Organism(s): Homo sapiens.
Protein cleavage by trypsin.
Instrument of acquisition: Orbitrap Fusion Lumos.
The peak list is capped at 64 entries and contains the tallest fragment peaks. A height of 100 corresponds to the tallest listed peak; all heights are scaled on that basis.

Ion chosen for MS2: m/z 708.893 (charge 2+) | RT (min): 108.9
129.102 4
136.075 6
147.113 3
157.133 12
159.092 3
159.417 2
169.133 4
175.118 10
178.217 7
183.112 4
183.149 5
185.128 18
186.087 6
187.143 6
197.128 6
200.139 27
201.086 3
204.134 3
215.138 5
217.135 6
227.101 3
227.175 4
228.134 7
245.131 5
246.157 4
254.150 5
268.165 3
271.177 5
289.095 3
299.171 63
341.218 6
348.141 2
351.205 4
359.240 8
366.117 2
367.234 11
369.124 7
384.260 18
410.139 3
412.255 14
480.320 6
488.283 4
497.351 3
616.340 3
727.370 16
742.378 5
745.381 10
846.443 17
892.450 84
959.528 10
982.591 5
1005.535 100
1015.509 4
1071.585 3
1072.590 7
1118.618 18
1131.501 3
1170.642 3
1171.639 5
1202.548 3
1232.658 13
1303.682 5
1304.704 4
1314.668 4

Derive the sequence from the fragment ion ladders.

Given a precursor m/z of 708.893 and a charge of 2+, the neutral mass equals 1415.771 Da.

y ladder (C-terminus first), start = water + proton (19.018):
y1 175.118: +156.100 = R
y2 246.157: +71.039 = A
y3 359.240: +113.083 = L/I
y4 488.283: +129.043 = E
y5 616.340: +128.057 = Q
y6 745.381: +129.041 = maybe E
y7 892.450: +147.069 = F
y8 1005.535: +113.085 = L/I
y9 1118.618: +113.083 = L/I
y10 1232.658: +114.040 = N
Taking the last y ion from MH+ leaves 184.12 = perhaps A + L/I (order unknown)

Here is the b series, read from the N-terminus and starting from a proton (1.007):
b2 185.128: +184.121 = perhaps A + L/I (order unknown)
b3 299.171: +114.043 = N
b4 412.255: +113.084 = L/I
b? 1171.639: +759.384 = an unread stretch
Spacing between the final b ion and MH+ minus water: 227.13 = perhaps A + R, or L/I + N, or Q + V (order unknown)

Result: {184.121}NLLF{129.041}QELAR, incomplete where a mass is shown. Read L as L or I.

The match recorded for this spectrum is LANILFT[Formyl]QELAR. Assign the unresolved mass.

- LA: calculated 184.121, observed 184.121
- T[Formyl]: calculated 129.043, observed 129.041
The whole peptide comes to 1415.777 Da, against 1415.771 measured.

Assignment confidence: 90%
Ions assigned: {"157.133": "a_2", "175.118": "y_1", "185.128": "b_2", "186.087": "AN internal", "200.139": "NI-CO internal", "227.175": "IL internal", "228.134": "NI internal", "246.157": "y_2", "271.177": "a_3", "299.171": "b_3", "341.218": "NIL internal", "359.240": "y_3", "384.260": "a_4", "412.255": "b_4", "488.283": "y_4", "616.340": "y_5", "727.370": "y_6-H2O", "745.381": "y_6", "892.450": "y_7", "1005.535": "y_8", "1118.618": "y_9", "1171.639": "b_10", "1232.658": "y_10"}